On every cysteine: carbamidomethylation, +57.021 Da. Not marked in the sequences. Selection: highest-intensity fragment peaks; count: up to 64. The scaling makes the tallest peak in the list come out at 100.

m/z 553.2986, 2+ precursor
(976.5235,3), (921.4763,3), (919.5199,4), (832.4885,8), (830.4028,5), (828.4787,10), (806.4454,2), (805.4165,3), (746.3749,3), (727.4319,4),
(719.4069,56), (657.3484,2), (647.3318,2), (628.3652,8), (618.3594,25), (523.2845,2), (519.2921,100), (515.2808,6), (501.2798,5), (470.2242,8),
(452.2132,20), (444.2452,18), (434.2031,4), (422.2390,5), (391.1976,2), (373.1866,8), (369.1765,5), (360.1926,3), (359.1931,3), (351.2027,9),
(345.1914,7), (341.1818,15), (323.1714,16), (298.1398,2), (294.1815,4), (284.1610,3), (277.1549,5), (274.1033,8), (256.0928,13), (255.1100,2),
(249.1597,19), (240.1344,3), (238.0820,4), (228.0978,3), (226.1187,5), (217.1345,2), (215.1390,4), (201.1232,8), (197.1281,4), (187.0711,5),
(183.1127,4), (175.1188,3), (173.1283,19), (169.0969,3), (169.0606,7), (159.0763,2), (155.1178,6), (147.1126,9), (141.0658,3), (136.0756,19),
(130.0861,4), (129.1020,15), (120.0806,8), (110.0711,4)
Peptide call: EGSITVPAGFK
Confidence: firm
Calculated mass: 1104.5815 Da | Intensity explained: 62% | Order taken from the database: E1-G2
Assignments:
- 147.11: y(1)
- 294.18: y(2)
- 351.20: y(3)
- 422.24: y(4)
- 519.29: y(5)
- 618.36: y(6)
- 719.41: y(7)
- 832.49: y(8)
- 919.52: y(9)
- 187.07: b(2)
- 274.10: b(3)
- 129.10: y(1)-H2O
- 130.09: y(1)-NH3
- 277.15: y(2)-NH3
- 169.06: b(2)-H2O
- 256.09: b(3)-H2O
- 369.18: b(4)-H2O
- 470.22: b(5)-H2O
- 159.08: a(2)
- 169.10: PA internal
- 173.13: SI-CO internal
- 183.11: SI-H2O internal
- 197.13: VP internal
- 201.12: SI internal
- 215.14: IT internal
- 226.12: PAG internal
- 359.19: GSIT internal
- 373.19: PAGF internal
- 120.08: Imm-F

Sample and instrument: Conditions of this sample: organism: Dichocoenia stokesii; material: coral nubbin (tissue with skeleton). The sample was digested using trypsin. The measurements were made on Orbitrap Fusion Lumos.